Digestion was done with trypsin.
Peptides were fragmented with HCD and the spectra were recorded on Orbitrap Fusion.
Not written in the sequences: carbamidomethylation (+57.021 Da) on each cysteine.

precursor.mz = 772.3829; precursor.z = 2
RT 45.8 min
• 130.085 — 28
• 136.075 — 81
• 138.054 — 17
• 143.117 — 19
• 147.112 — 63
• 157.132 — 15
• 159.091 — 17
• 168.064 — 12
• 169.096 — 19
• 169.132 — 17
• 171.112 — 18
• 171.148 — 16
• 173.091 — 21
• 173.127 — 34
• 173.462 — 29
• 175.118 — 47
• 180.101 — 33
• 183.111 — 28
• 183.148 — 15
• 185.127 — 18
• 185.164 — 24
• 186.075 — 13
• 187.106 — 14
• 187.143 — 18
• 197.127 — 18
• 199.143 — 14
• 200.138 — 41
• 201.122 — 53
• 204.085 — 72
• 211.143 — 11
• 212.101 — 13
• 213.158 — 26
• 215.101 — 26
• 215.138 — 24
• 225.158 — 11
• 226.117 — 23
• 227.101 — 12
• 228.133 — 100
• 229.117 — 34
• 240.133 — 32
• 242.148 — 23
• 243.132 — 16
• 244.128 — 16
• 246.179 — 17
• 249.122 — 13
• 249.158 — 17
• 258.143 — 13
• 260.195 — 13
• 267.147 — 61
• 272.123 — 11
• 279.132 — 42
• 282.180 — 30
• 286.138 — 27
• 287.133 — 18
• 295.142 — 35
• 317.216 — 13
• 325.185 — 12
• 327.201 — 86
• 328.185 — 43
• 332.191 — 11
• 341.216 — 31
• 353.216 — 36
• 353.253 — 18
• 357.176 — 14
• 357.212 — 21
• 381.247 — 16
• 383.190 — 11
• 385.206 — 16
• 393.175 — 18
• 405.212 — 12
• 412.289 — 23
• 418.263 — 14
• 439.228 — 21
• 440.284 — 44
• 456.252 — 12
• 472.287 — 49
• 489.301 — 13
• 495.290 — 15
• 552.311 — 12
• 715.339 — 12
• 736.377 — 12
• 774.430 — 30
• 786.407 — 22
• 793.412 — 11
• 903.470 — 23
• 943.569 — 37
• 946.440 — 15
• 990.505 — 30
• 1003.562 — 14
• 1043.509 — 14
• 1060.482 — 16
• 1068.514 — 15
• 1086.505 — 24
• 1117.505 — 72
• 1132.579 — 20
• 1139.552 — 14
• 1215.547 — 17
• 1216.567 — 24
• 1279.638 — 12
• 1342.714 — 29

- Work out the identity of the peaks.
  136.075 (imm. Y) | 175.118 (y1) | 187.106 (a2) | 215.101 (b2) | 328.185 (b3) | 439.228 (y3) | 552.311 (y4) | 786.407 (y6) | 946.440 (y7) | 1060.482 (y8) | 1117.505 (y9) | 1216.567 (y10)

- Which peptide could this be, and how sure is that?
  VDIVGNCAYIYTR (secure, 99%)

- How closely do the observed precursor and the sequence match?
  m/z calculated: 772.3823. Resulting error: +0.8 ppm.

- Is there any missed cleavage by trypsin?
  None present.

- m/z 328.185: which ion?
  m/z 328.185 is b3: the first 3 residues (VDI), charge 1+.